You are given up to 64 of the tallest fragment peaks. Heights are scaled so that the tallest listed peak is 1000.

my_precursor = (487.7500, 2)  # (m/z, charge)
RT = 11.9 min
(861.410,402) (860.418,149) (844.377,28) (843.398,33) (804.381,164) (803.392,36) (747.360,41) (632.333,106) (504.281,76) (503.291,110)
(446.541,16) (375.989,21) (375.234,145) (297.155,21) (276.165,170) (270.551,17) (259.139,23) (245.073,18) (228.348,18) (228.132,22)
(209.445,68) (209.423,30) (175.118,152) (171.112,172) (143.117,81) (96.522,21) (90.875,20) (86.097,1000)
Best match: IGGSERCPR (0.70) or GPTSQESIR (0.10)
The fragments do not clearly separate these candidates.
Fragment matches for the leading candidate: 175.12 -> y1+; 747.36 -> y6+; 804.38 -> y7+; 861.41 -> y8+; 171.11 -> b2+; 228.13 -> b3+; 843.40 -> y8-H2O+; 844.38 -> y8-NH3+; 297.16 -> b4-H2O+; 143.12 -> a2+; 86.10 -> immonium L/I

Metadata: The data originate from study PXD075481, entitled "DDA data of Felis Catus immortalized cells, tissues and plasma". Species of origin: Felis catus. Conditions of this sample: material: brain tissue; health: healthy. Enzymatic digestion was performed using trypsin. Fragmentation was carried out by HCD, with Q Exactive HF as the instrument.